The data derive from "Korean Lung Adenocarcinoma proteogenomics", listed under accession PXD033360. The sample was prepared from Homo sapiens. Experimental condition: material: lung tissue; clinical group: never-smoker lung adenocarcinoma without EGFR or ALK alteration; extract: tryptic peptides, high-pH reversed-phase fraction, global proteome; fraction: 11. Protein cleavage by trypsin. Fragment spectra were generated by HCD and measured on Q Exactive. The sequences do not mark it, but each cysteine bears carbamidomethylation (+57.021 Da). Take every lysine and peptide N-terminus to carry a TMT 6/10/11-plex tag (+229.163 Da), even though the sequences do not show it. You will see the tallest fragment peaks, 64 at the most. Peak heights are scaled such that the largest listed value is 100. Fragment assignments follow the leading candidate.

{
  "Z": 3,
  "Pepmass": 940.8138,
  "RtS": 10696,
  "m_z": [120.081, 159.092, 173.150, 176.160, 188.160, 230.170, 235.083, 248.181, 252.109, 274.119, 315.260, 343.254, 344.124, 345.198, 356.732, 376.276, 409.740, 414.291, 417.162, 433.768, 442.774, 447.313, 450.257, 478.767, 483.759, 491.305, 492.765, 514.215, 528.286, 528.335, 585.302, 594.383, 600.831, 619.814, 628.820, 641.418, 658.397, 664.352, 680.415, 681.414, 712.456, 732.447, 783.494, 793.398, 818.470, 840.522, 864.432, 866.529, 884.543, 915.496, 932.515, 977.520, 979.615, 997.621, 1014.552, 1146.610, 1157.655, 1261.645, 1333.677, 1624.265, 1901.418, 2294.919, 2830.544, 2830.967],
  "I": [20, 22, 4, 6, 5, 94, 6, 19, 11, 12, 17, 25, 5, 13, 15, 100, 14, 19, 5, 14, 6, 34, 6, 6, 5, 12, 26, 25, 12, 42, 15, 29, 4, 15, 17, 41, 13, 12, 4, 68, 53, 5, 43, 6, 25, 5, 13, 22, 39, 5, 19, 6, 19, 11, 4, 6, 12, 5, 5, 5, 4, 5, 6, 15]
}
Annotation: 376.28 y1 +K, 447.31 y2 +A, 594.38 y3 +F, 681.41 y4 +S, 818.47 y5 +H, 409.74 y5(2+), 932.52 y6 +N, 1146.61 y8 +DV, 1261.65 y9 +D, 343.25 b1 +L, 414.29 b2 +A, 528.34 b3 +N, 641.42 b4 +L, 712.46 b5 +A, 783.49 b6 +A, 884.54 b7 +T, 997.62 b8 +I, 1157.66 b9 +C, 915.50 y6-17, 1014.55 y7-17, 866.53 b7-18, 979.62 b8-18, 315.26 a1, 252.11 internal NH, 274.12 internal SW, 120.08 F immonium, 159.09 W immonium, 230.17 whole tag
Likeliest peptide: LANLAATICSWEDDVNHSFAK [high]
Modifications: only the fixed ones | Calculated mass: 2819.4318 Da | Explained intensity: 70% | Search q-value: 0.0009 | From protein: Anillin (ANLN, Q9NQW6) | Species: Homo sapiens | Order not shown by the fragments: S10-E12, D14-V15